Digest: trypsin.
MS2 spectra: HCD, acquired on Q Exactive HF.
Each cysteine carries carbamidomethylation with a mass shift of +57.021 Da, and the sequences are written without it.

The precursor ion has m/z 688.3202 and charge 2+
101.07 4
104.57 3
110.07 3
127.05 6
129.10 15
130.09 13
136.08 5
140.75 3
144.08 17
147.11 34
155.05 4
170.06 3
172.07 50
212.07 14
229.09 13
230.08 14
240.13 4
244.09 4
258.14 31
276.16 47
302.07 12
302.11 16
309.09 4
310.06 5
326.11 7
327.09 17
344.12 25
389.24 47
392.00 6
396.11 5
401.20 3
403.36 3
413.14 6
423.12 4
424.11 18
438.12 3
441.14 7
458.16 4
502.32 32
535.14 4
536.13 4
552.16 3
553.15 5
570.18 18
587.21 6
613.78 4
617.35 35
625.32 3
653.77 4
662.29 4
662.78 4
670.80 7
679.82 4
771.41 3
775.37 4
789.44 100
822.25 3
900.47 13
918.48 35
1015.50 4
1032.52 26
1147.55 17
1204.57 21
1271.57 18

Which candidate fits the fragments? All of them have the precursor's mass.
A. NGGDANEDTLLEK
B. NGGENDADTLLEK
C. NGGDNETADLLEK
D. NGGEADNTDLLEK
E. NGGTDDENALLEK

NGGDNETADLLEK, listed as C.

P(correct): 99%
Peaks accounted for: y1 147.11 | y2 276.16 | y3 389.24 | y4 502.32 | y5 617.35 | y7 789.44 | y8 918.48 | y9 1032.52 | y10 1147.55 | y11 1204.57 | b2 172.07 | b3 229.09 | b4 344.12 | b5 458.16 | b6 587.21 | y1-H2O 129.10 | y1-NH3 130.09 | y2-H2O 258.14 | y7-H2O 771.41 | y8-H2O 900.47 | y9-NH3 1015.50 | b2-NH3 155.05 | b3-NH3 212.07 | b4-H2O 326.11 | b4-NH3 327.09 | b5-NH3 441.14 | b6-NH3 570.18 | a2 144.08 | precursor-NH3²⁺ 679.82 | internal DN 230.08 | internal NE 244.09 | internal TADL 401.20